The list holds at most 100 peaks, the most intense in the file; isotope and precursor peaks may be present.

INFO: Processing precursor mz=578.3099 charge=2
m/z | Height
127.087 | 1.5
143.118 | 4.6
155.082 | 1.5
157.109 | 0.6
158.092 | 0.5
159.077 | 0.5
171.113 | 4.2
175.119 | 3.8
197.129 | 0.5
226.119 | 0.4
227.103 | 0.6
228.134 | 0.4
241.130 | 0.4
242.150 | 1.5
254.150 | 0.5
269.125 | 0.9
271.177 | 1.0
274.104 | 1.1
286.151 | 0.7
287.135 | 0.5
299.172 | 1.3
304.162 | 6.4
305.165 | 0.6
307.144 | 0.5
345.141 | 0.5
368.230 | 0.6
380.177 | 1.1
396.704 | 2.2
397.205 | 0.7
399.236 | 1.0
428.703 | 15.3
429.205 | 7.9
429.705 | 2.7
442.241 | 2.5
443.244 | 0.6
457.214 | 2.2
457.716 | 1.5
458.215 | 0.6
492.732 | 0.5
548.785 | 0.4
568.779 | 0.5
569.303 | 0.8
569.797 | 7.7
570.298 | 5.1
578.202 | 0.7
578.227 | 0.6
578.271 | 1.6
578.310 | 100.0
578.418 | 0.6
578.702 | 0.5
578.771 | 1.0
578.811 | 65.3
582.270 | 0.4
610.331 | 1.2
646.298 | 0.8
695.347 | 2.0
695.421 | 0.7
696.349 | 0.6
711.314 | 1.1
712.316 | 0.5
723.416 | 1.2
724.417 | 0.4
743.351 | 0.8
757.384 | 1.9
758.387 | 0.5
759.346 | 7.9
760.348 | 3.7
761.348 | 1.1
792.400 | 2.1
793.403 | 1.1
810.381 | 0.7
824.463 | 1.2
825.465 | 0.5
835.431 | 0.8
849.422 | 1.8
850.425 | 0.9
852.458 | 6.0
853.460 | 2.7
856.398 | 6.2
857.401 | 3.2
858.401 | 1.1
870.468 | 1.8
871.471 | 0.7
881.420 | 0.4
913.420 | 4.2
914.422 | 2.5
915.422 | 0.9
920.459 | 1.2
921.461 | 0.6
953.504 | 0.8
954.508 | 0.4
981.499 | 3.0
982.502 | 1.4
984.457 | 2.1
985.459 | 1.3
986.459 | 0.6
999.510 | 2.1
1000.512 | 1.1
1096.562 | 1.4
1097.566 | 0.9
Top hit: RELPNIEER, 0.99
Chemical formula: C48H82N16O17 | Theoretical neutral mass: 1154.6044 Da | Error: +0.7 ppm | Source protein: Collagen alpha-3(VI) chain (COL6A3, P12111) | Neutral mass: 1154.605 Da | Peptide ends: one end was not made by the enzyme | Residues the ladder does not order: P4-N5
Peak labels: 157.109 y1-H2O, 158.092 y1-NH3, 175.119 y1, 269.125 b2-NH3, 286.151 b2, 287.135 y2-NH3, 304.162 y2, 305.165 y2 iso1, 399.236 b3, 569.303 precursor-H2O++, 569.797 precursor-NH3++, 570.298 precursor-NH3++ iso1, 578.310 precursor++, 610.331 b5, 695.421 a6, 723.416 b6, 724.417 b6 iso1, 757.384 y6, 758.387 y6 iso1, 824.463 a7, 825.465 a7 iso1, 835.431 b7-NH3, 852.458 b7, 853.460 b7 iso1, 870.468 y7, 871.471 y7 iso1, 953.504 a8, 954.508 a8 iso1, 981.499 b8, 982.502 b8 iso1, 999.510 y8, 1000.512 y8 iso1

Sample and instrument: The biological material was derived from Homo sapiens. Decellularized ECM scaffolds homogenized, reduced (DTT), alkylated (CAA), deglycosylated (PNGase F), trypsin digested in SDC, C18 stage-tip desalted; nanoLC-MS/MS on ReproSil C18, 90 min gradient, Orbitrap Fusion Lumos, positive mode, DDA with HCD. The protease here was trypsin. The measurements used Orbitrap Fusion Lumos as the mass spectrometer and HCD for fragmentation.